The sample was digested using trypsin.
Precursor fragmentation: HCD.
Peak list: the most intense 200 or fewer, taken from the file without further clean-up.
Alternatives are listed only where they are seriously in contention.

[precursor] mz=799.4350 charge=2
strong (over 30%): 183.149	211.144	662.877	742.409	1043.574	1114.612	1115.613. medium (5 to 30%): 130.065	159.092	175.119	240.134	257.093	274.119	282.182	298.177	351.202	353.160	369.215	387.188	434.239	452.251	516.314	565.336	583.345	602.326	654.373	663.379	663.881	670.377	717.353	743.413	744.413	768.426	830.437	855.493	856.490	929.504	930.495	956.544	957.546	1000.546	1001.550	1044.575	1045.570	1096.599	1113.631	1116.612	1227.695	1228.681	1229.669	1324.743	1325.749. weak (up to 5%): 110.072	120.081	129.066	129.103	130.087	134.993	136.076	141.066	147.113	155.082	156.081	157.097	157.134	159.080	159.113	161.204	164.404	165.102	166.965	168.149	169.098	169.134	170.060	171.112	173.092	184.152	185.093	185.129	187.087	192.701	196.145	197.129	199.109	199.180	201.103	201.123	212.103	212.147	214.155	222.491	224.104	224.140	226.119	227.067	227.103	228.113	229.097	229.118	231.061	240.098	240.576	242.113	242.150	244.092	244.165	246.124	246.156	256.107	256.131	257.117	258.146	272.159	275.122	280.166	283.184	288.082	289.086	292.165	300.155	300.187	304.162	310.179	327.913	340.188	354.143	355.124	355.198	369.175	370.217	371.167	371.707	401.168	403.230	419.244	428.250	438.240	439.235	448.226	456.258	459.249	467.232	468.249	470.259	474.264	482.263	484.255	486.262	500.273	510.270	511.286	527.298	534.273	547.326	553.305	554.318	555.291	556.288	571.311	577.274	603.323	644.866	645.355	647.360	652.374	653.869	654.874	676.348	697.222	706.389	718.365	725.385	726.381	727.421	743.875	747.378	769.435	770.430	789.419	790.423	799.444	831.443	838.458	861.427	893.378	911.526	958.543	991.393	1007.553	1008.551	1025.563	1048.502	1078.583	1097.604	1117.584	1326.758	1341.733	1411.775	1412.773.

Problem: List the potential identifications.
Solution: WSPIASTLPELVQ[+0.9840]R, probability 99%

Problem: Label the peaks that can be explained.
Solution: internal-SP-28 157.097, internal-IA-28 157.134, imm(W) 159.092, y1 175.119, internal-PI-28 183.149, internal-PI-28+i 184.152, internal-SP 185.093, internal-IA 185.129, internal-PE-28 199.109, internal-VQ[+0.9840]-28 201.123, internal-PI 211.144, internal-PI+i 212.147, internal-PE 227.103, internal-VQ[+0.9840] 229.118, a2 246.124, b2-18 256.107, internal-IAS 272.159, b2 274.119, b2+i 275.122, internal-SPI-18 280.166, internal-PIA 282.182, internal-PIA+i 283.184, internal-SPI 298.177, y2 304.162, internal-LPE 340.188, b3-18 353.160, internal-SPIA 369.215, internal-SPIA+i 370.217, b3 371.167, y3 403.230, y7-18^2 419.244, y7^2 428.250, a4 456.258, y8-17^2 470.259, b4 484.255, y4 516.314, a5 527.298, b5 555.291, internal-PIASTL 583.345, y5 645.355, y12-18^2 653.869, y12-18^2+i 654.373, y12-18^2+2i 654.874, y12^2 662.877, y12^2+i 663.379, y12^2+2i 663.881, y13^2 706.389, y6-17 725.385, y6-17+i 726.381, y6 742.409, y6+i 743.413, y6+2i 744.413, prec-18^2 790.423, y7 855.493, y7+i 856.490, y8 956.544, y8+i 957.546, y8+2i 958.543, y9-18 1025.563, y9 1043.574, y9+i 1044.575, y9+2i 1045.570, y10-18 1096.599, y10-18+i 1097.604, y10 1114.612, y10+i 1115.613, y10+2i 1116.612, y11 1227.695, y12 1324.743, y12+i 1325.749, y12+2i 1326.758, y13 1411.775, y13+i 1412.773

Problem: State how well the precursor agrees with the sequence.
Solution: The deviation from the calculated m/z of 799.4329 is +2.7 ppm.